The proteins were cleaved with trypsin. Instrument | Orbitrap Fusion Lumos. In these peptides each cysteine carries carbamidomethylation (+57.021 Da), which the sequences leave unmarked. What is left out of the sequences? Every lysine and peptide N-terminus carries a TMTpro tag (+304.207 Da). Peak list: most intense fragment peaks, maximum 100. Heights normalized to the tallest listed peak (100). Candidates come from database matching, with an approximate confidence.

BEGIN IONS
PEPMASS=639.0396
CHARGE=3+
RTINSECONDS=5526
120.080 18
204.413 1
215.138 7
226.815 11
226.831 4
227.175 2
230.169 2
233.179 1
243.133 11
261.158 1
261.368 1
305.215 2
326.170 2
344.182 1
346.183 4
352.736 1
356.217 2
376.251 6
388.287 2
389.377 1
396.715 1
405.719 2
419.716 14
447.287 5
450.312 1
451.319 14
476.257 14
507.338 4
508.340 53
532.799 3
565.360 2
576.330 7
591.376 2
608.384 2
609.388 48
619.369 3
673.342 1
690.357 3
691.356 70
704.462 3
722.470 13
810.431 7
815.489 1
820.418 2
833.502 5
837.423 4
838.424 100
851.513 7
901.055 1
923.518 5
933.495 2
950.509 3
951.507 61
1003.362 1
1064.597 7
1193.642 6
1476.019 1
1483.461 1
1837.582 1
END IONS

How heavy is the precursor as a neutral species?
Evaluating 3 × (m/z − 1.00728) gives 1914.097 Da.

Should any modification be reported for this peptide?
Negative.

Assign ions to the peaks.
838.42 (b5) | 691.36 (b4) | 951.51 (b6) | 508.34 (y2) | 609.39 (y3) | 120.08 (F immonium) | 451.32 (y1) | 722.47 (y4) | 243.13 (int LE) | 851.51 (y5) | 576.33 (b3) | 215.14 (int LT) | 810.43 (a5) | 1064.60 (b7) | 1193.64 (b8) | 376.25 (b1) | 923.52 (a6) | 447.29 (b2) | 833.50 (y5-H2O) | 704.46 (y4-H2O) | 933.50 (b6-H2O) | 305.22 (tag ion) | 820.42 (b5-H2O) | 326.17 (int ELT-H2O) | 227.18 (int LL) | 591.38 (y3-H2O) | 356.22 (int LLE) | 352.74 (y4-H2O(2+)) | 673.34 (b4-H2O) | 261.16 (int FL) | 344.18 (int ELT)

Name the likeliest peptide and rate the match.
AAEDFLLELTGK - very strong